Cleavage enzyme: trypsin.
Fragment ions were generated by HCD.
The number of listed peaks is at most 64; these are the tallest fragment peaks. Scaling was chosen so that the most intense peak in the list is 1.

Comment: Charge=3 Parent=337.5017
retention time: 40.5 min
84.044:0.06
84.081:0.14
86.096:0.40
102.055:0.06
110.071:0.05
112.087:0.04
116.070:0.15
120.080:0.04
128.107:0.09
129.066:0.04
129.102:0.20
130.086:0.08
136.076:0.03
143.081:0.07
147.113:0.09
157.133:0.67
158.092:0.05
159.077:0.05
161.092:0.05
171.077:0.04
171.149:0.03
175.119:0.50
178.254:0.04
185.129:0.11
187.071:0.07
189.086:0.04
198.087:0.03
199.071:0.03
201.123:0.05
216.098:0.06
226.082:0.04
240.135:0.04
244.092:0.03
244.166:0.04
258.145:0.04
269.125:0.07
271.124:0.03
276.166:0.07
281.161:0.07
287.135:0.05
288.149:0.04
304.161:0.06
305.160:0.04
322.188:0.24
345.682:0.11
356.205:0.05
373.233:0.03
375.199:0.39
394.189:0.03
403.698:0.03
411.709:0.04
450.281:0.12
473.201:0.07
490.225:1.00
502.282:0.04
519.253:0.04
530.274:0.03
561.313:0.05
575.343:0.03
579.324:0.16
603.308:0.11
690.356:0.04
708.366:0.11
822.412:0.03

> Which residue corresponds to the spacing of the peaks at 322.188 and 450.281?
Gap of 128.093 observed, consistent with residue mass 128.095 for lysine (K).

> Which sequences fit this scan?
STNEEKFR, probability 0.99

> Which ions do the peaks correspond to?
84.04 (imm. E-H2O) | 84.08 (imm. K-NH3) | 102.06 (imm. E) | 112.09 (imm. R-NH3) | 120.08 (imm. F) | 158.09 (y1-NH3) | 161.09 (a2) | 171.08 (b2-H2O) | 175.12 (y1) | 189.09 (b2) | 281.16 (y4-H2O(2+)) | 305.16 (y2-NH3) | 322.19 (y2) | 345.68 (y5-H2O(2+)) | 411.71 (y6(2+)) | 450.28 (y3) | 561.31 (y4-H2O) | 579.32 (y4) | 690.36 (y5-H2O) | 708.37 (y5) | 822.41 (y6)

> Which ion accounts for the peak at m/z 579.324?
Ion: y4. m/z: 579.324. Corresponds to the last 4 residues (EKFR), charge 1+.

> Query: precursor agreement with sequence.
Computed m/z 337.5016, giving +0.4 ppm error.

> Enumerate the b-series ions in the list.
b2.

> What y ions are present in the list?
y1, y2, y3, y4, y5 and y6.